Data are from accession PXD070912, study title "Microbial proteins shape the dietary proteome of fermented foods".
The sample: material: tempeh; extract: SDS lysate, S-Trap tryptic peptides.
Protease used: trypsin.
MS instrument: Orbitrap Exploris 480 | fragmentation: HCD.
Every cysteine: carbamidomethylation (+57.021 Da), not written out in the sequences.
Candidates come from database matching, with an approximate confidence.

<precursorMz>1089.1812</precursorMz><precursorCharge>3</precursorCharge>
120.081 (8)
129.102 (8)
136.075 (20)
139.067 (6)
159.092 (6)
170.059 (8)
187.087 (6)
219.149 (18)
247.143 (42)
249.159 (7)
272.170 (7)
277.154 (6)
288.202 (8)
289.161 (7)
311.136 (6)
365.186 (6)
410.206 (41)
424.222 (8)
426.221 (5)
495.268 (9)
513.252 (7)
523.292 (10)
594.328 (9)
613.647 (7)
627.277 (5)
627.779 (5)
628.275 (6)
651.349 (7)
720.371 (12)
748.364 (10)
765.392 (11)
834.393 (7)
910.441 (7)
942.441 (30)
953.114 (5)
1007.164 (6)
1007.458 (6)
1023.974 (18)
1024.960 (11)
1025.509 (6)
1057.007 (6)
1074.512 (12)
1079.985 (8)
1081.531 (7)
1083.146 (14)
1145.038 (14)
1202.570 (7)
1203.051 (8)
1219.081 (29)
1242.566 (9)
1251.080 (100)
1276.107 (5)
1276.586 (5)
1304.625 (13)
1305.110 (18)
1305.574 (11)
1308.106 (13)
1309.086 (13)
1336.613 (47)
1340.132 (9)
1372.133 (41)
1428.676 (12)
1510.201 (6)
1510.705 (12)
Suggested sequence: VFYLAGNPDIEYPETM(+15.99)QQQQQQKSHGGR
P(correct): 0.99
Mods: oxidation on M16; Theoretical neutral mass: 3264.5258 Da; Mass error: -1.2 ppm; Observed mass: 3264.522 Da; Stretches of unproven order: V1-F2, P8-D9, I10-E11, P13-K23, G26-R28
Fragment matches:
120.081,imm. F
136.075,imm. Y
219.149,a2
247.143,b2
249.159,int YL-CO
277.154,int YL
289.161,y3
311.136,int FY
410.206,b3
424.222,int FYL
426.221,y4
513.252,y5
523.292,b4
594.328,b5
651.349,b6
748.364,b7-NH3
765.392,b7
910.441,y16-CH4SO(2+)
942.441,y16(2+)
1023.974,y17(2+)
1079.985,y18-NH3(2+)
1145.038,y19(2+)
1219.081,y21-CH4SO(2+)
1242.566,y21-NH3(2+)
1251.080,y21(2+)
1276.107,y22-CH4SO(2+)
1308.106,y22(2+)
1336.613,y23(2+)
1340.132,y24-CH4SO(2+)
1372.133,y24(2+)
1428.676,y25(2+)
1510.201,y26(2+)
1510.705,y26(2+) M+1